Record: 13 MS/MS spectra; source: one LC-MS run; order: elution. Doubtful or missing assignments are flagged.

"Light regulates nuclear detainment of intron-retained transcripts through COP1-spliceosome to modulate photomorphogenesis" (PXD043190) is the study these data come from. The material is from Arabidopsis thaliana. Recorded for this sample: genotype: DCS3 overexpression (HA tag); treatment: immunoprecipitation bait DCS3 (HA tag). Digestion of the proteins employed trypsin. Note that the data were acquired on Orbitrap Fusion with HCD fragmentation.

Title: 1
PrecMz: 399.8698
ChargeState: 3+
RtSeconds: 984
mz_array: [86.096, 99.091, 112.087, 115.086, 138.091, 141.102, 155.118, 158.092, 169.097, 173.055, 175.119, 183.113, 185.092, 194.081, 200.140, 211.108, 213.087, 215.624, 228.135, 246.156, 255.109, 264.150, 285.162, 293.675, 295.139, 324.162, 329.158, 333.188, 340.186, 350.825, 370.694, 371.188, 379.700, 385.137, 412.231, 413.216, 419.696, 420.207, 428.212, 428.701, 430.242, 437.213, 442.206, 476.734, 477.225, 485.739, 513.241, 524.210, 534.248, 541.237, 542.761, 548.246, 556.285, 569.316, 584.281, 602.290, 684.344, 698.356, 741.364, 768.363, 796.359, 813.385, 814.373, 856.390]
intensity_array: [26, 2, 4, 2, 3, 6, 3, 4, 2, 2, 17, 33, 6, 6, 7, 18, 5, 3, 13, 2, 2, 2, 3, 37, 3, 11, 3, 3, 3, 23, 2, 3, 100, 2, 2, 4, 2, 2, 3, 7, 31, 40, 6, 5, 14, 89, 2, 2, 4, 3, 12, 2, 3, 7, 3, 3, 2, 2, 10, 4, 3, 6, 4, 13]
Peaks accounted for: 379.700 [y7++], 485.739 [y9++], 437.213 [y8++], 293.675 [y5++], 430.242 [y4], 86.096 [imm(L/I)], 211.108 [b2-NH3], 175.119 [y1], 477.225 [y9-NH3++], 856.390 [y8-NH3], 228.135 [b2], 542.761 [y10++], 324.162 [y9+++], 741.364 [y7-NH3], 428.701 [y8-NH3++], 200.140 [a2], 569.316 [y5-NH3], 185.092 [internal PS], 213.087 [internal PD], 534.248 [y10-NH3++], 768.363 [b7], 413.216 [y4-NH3], 112.087 [imm(R-NH3)], 158.092 [y1-NH3], 329.158 [internal GDR], 428.212 [y8-H2O++], 285.162 [y5-NH3++], 333.188 [y3], 371.188 [y7-NH3++], 541.237 [internal PDGDR], 215.624 [y4++], 385.137 [internal PDGD], 246.156 [y2], 370.694 [y7-H2O++], 412.231 [y4-H2O], 684.344 [y6-NH3], 173.055 [internal DG]
Possible sequences:
1. LNPDGDRPSAR - 0.99

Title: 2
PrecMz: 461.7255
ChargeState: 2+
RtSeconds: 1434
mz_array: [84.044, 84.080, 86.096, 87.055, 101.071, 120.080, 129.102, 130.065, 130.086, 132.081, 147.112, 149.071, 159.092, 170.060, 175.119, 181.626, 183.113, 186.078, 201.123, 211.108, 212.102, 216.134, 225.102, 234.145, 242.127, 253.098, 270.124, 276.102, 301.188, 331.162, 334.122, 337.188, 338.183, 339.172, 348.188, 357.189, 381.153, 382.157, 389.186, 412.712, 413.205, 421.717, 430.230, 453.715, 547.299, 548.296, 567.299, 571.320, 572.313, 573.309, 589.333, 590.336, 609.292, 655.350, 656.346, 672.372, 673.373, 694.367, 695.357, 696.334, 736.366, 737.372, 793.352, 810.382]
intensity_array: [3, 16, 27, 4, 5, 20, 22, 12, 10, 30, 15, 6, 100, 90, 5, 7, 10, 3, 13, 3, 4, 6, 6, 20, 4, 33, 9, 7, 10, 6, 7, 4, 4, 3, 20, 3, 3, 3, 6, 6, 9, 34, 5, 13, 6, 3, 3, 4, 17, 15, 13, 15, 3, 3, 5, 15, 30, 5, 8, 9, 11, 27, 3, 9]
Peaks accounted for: 159.092 [imm(W)], 86.096 [imm(L/I)], 129.102 [y1-H2O], 234.145 [y2], 348.188 [y3], 84.080 [imm(K-NH3)], 147.112 [y1], 672.372 [y6-CH4SO], 589.333 [y5], 736.366 [y6], 130.086 [y1-NH3], 270.124 [b2-CH4SO], 334.122 [b2], 389.186 [internal M(ox)QL], 216.134 [y2-H2O], 331.162 [y3-NH3], 101.071 [imm(Q)], 571.320 [y5-H2O], 87.055 [imm(N)], 84.044 [imm(Q-NH3)]
Possible sequences:
1. WM(ox)QLNSK - 0.99

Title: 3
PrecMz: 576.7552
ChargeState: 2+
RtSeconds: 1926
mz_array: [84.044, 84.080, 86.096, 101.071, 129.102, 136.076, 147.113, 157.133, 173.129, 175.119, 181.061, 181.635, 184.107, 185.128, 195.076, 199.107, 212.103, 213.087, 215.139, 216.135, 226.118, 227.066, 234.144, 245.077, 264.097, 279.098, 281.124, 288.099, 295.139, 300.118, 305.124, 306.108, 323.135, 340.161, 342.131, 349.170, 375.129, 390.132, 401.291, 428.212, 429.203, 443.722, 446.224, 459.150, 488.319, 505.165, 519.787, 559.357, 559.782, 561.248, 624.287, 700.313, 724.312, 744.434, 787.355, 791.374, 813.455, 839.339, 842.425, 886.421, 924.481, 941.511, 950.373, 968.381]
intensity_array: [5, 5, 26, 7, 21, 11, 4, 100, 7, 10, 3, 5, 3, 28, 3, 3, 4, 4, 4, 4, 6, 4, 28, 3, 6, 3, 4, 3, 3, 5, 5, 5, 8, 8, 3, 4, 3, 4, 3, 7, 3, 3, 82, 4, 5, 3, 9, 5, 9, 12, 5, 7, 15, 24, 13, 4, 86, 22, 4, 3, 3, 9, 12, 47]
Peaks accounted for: 157.133 [a2], 446.224 [y4], 968.381 [y8], 234.144 [y2], 185.128 [b2], 86.096 [imm(L/I)], 839.339 [y7], 129.102 [y1-H2O], 724.312 [y6], 950.373 [y8-H2O], 561.248 [y5], 136.076 [imm(Y)], 428.212 [y4-H2O], 84.080 [imm(K-NH3)], 84.044 [imm(E-H2O)], 300.118 [internal PDS], 216.135 [y2-H2O], 227.066 [internal ED-H2O], 213.087 [internal DP], 147.113 [y1], 349.170 [y3], 279.098 [internal DY], 245.077 [internal ED]
Possible sequences:
1. AIEDYDPDSK - 0.99

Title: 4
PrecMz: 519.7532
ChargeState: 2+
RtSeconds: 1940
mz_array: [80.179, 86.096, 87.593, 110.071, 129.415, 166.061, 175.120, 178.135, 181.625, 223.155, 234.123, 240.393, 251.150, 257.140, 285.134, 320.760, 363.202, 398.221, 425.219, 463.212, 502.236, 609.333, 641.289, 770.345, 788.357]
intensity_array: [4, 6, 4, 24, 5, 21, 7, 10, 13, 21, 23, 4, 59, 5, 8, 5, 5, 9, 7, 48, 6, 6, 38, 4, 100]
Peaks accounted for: 788.357 [y6], 251.150 [b2], 463.212 [y7++], 641.289 [y5], 110.071 [imm(H)], 234.123 [b4-H2O++], 223.155 [a2], 398.221 [b3], 285.134 [internal HF], 175.120 [y1], 425.219 [y3], 86.096 [imm(L/I)], 257.140 [internal HF-CO], 770.345 [y6-H2O]
Possible sequences:
1. LHFSESYR - 0.99

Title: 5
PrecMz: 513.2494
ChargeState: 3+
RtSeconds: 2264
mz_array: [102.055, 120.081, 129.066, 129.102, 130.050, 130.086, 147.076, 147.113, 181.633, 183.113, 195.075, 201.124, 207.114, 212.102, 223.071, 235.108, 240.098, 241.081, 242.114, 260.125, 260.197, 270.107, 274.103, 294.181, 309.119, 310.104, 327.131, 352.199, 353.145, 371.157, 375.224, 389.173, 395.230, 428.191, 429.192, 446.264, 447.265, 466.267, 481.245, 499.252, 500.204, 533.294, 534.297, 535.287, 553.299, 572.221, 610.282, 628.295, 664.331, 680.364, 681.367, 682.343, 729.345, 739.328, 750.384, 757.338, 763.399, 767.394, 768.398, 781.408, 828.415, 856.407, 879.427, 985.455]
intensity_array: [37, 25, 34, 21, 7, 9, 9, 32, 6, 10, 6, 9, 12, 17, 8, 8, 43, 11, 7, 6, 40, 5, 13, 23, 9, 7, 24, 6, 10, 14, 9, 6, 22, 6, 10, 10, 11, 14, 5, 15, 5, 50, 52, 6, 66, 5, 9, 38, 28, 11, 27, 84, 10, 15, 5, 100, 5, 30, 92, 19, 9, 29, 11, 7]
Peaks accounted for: 757.338 [b7], 682.343 [y6], 553.299 [y5], 628.295 [b6], 102.055 [imm(E)], 147.113 [y1], 856.407 [b8], 664.331 [y6-H2O], 120.081 [imm(F)], 294.181 [y2], 395.230 [y3], 129.102 [y1-H2O], 781.408 [y7], 499.252 [b5], 739.328 [b7-H2O], 371.157 [internal GPSE], 466.267 [y4], 729.345 [a7], 610.282 [b6-H2O], 828.415 [a8], 130.086 [y1-NH3], 242.114 [internal GPS], 985.455 [b9], 260.125 [internal SAT], 535.287 [y5-H2O], 352.199 [b4-H2O], 572.221 [internal PSEEE], 481.245 [b5-H2O], 763.399 [y7-H2O]
Possible sequences:
1. KGPSEEEVESATFK - 0.99

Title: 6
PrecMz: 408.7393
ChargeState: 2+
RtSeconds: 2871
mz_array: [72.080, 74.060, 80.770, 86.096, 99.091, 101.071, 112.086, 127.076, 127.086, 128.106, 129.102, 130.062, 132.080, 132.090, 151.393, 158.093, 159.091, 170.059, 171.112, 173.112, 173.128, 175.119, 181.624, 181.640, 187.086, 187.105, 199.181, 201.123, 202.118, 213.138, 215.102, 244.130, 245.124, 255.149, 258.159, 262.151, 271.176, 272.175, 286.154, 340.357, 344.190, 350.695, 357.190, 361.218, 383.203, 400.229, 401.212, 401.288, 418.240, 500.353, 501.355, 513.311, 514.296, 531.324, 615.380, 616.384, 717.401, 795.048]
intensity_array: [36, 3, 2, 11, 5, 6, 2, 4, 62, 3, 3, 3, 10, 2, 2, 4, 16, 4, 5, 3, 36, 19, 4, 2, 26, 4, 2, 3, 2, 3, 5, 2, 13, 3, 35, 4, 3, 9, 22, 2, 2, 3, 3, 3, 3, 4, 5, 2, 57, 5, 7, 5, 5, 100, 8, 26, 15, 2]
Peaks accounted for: 531.324 [y5], 418.240 [y4], 72.080 [imm(V)], 258.159 [a2], 286.154 [b2], 175.119 [y1], 159.091 [imm(W)], 717.401 [y6], 245.124 [y2-NH3], 86.096 [imm(L/I)], 171.112 [internal IG], 401.212 [y4-NH3], 513.311 [y5-H2O], 514.296 [y5-NH3], 187.105 [internal VS], 262.151 [y2], 400.229 [precursor-NH3++], 158.093 [y1-NH3], 361.218 [y3], 357.190 [internal WIG], 350.695 [y6-NH3++], 112.086 [imm(R-NH3)], 244.130 [internal GVS], 344.190 [y3-NH3]
Possible sequences:
1. VWIGVSR - 0.99

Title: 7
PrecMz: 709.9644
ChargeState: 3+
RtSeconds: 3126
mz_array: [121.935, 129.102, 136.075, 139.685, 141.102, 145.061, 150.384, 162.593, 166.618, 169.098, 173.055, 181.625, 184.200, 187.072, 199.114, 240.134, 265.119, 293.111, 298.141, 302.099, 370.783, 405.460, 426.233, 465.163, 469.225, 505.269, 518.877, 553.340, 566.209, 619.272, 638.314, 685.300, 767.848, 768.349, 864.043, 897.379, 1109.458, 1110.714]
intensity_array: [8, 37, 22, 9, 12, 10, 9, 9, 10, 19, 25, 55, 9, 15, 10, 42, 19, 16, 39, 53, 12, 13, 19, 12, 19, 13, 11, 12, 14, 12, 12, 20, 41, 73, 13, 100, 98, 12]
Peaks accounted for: 897.379 [y7], 1109.458 [y9], 768.349 [y13++ M+1], 302.099 [b3], 767.848 [y13++], 298.141 [internal EPA], 173.055 [b2], 136.075 [imm(Y)], 685.300 [y5], 469.225 [y3], 169.098 [internal PA], 426.233 [internal PAEK], 187.072 [internal GE], 141.102 [internal PA-CO], 465.163 [b4], 638.314 [internal PAEKPD], 145.061 [a2]
Possible sequences:
1. DGEYEPAEKPDPDTDYMR - 0.99

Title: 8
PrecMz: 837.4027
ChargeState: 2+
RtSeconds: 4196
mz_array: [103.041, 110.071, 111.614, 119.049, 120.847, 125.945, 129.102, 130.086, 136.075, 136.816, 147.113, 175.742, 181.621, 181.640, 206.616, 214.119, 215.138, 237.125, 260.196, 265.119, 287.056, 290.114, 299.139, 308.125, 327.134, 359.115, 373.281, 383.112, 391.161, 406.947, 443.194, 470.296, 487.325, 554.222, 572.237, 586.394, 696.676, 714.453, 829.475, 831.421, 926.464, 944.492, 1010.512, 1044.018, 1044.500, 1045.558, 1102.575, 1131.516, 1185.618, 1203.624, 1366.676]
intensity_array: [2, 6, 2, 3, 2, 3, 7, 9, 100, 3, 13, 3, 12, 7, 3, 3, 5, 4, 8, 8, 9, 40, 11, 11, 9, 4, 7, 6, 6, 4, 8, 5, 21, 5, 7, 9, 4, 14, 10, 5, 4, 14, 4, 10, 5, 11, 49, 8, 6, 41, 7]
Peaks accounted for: 136.075 [imm(Y)], 1102.575 [y11], 1203.624 [y12], 290.114 [b3-H2O], 487.325 [y4], 714.453 [y7], 147.113 [y1], 308.125 [b3], 299.139 [internal YY-CO], 1045.558 [y10], 829.475 [y8], 130.086 [y1-NH3], 327.134 [internal YY], 586.394 [y5], 265.119 [internal YT], 260.196 [y2], 373.281 [y3], 129.102 [y1-H2O], 1366.676 [y13], 572.237 [b5], 1185.618 [y12-H2O], 554.222 [b5-H2O], 470.296 [y4-NH3], 237.125 [internal YT-CO], 214.119 [internal VN]
Possible sequences:
1. GSYYTGTDDGAVNLIK - 0.99

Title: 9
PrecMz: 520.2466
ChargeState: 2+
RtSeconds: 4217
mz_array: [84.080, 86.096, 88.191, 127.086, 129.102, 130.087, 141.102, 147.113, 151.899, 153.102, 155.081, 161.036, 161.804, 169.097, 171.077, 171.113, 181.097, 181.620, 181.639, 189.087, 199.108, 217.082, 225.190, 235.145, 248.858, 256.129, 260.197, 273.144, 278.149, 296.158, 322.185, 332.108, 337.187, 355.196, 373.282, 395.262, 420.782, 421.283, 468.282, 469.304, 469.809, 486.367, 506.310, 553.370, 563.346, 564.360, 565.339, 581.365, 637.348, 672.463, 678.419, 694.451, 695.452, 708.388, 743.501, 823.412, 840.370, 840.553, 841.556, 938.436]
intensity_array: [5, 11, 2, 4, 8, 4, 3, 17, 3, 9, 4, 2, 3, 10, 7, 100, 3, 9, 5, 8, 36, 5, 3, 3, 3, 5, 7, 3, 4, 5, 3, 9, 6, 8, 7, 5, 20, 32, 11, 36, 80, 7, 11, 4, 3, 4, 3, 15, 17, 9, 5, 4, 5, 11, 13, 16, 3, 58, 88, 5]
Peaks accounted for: 637.348 [y5], 823.412 [y7], 506.310 [y4], 86.096 [imm(L/I)], 708.388 [y6], 332.108 [b3], 189.087 [a2], 217.082 [b2], 938.436 [y8], 322.185 [y2]
Possible sequences:
1. TDDAMALFR - 0.90
Probable co-eluting peptide: TPPASVLLLK, 2+, precursor 519.83. Ions: 147.113 [y1], 199.108 [b2], 260.197 [y2], 296.158 [b3], 373.282 [y3], 486.367 [y4], 672.463 [y6], 743.501 [y7], 840.553 [y8]

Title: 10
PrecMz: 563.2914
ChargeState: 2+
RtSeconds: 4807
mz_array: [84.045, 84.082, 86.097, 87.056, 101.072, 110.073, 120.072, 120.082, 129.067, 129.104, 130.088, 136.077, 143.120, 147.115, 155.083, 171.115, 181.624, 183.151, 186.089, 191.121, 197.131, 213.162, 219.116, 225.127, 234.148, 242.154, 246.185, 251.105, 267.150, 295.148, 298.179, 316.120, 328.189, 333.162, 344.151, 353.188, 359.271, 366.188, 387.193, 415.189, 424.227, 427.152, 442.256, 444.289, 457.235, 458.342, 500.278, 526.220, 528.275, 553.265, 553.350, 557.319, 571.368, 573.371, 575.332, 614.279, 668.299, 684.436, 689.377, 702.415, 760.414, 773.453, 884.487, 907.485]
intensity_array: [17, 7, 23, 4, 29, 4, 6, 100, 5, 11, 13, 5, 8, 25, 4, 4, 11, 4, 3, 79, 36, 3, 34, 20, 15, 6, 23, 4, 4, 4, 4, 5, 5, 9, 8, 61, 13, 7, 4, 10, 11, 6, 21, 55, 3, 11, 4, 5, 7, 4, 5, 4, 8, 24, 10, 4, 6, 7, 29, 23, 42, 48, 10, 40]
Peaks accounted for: 120.082 [imm(F)], 191.121 [a2], 444.289 [y4], 760.414 [y7], 907.485 [y8], 219.116 [b2], 689.377 [y6], 147.115 [y1], 86.097 [imm(L/I)], 234.148 [y2], 130.088 [y1-NH3], 129.104 [y1-H2O], 575.332 [y5], 333.162 [internal FAN], 366.188 [b3], 84.082 [imm(K-NH3)], 298.179 [internal PLS], 87.056 [imm(N)], 557.319 [y5-H2O], 295.148 [internal FF], 186.089 [internal AN]
Possible sequences:
1. AFFANMPLSK - 0.99

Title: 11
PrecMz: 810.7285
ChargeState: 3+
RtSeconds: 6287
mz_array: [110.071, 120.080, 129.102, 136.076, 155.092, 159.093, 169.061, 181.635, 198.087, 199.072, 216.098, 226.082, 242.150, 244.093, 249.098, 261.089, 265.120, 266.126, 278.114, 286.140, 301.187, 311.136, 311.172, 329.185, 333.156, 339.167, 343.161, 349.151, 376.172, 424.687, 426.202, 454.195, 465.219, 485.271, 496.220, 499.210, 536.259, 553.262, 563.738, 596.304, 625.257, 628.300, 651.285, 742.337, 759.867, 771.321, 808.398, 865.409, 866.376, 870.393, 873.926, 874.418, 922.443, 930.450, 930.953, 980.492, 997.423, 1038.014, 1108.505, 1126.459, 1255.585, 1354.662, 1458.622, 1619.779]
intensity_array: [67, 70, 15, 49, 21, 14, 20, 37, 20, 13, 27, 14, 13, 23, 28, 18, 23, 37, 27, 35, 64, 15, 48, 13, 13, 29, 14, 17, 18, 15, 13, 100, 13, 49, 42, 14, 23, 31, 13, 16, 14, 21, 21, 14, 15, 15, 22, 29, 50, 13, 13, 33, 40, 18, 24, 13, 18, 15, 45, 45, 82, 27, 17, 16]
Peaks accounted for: 454.195 [b5-H2O], 1255.585 [y11], 120.080 [imm(F)], 110.071 [imm(H)], 301.187 [y3], 136.076 [imm(Y)], 485.271 [y5], 1108.505 [y10], 922.443 [y9], 286.140 [internal GLD], 553.262 [b6-H2O], 339.167 [b4-H2O], 865.409 [y15-NH3++], 1354.662 [y12], 216.098 [a3], 930.953 [y16++ M+1], 244.093 [b3], 265.120 [internal TY], 808.398 [y8], 628.300 [y11++], 169.061 [b2-H2O], 930.450 [y16++], 596.304 [y6-H2O], 129.102 [y1-H2O], 159.093 [imm(W)], 343.161 [internal GGLD], 226.082 [b3-H2O], 242.150 [internal IQ], 873.926 [y15++]
Possible sequences:
1. EGGLDVIQTYVFWNGHEPSPGK - 0.90

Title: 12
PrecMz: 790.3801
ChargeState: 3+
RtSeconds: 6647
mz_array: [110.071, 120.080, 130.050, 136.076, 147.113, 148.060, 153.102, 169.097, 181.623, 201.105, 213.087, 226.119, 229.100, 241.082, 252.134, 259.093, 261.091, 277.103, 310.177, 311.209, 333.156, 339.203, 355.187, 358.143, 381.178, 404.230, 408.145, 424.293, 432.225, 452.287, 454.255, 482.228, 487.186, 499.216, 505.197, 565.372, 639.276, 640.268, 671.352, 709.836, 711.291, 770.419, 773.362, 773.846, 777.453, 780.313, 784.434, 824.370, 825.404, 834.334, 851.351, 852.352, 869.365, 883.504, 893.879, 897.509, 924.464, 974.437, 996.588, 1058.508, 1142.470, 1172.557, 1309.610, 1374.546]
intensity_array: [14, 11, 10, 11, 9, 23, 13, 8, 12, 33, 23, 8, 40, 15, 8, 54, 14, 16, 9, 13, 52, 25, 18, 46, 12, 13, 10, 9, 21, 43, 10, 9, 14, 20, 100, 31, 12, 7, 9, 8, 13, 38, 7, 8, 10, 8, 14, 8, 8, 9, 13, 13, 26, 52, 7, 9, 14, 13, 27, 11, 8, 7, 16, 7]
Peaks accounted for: 505.197 [y4], 259.093 [y2-H2O], 333.156 [b3], 883.504 [b9], 358.143 [internal PME], 452.287 [internal PAGLI], 770.419 [b8], 565.372 [internal PAGLII], 996.588 [b10], 339.203 [internal PAGL], 148.060 [y1], 432.225 [b4], 499.216 [internal PATND], 277.103 [y2], 487.186 [y4-H2O], 404.230 [a4], 381.178 [internal PDPA], 120.080 [imm(F)], 408.145 [y3], 130.050 [y1-H2O], 482.228 [internal PDPAT], 226.119 [internal PAG]
Possible sequences:
1. FGQVPAGLIIPDPATNDSAPMEE - 0.90

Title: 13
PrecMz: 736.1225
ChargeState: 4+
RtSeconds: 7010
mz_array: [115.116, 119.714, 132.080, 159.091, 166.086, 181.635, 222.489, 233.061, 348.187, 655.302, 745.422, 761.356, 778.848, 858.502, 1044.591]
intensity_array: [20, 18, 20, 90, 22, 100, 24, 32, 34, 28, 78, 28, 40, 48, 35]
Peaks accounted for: 159.091 [imm(W)], 745.422 [y8], 858.502 [y9], 1044.591 [y10], 348.187 [y4], 655.302 [b11-NH3++], 166.086 [y4-NH3++]
Possible sequences:
1. VM(ox)QQIDEDHTLTQLASAWLNLAVGGSK - 0.60
2. something unlisted - 0.40